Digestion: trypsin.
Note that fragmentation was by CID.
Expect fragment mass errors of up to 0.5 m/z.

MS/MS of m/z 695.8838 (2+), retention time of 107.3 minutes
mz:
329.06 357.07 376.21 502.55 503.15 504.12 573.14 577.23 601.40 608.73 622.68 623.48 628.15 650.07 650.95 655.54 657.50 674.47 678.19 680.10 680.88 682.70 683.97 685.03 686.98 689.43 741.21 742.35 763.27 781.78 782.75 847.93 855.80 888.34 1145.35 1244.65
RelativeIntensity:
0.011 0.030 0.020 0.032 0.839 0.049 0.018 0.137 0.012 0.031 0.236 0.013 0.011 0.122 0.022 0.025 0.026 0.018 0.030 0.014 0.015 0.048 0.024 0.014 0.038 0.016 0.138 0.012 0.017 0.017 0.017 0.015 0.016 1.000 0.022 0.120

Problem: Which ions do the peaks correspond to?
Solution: y4 503.15 | y5 +F 650.07 | b5 741.21 | b6 +F 888.34 | b8 +PC[Carbamidomethyl] 1145.35 | b9 +V 1244.65 | precursor-H2O 2+ 686.98 | y4 13C 504.12 | y5 13C 650.95 | b5 13C 742.35

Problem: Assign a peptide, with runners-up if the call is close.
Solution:
1) [TMT6plex]-VLDALFPC[Carbamidomethyl]VQ 0.99

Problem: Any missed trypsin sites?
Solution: None were missed.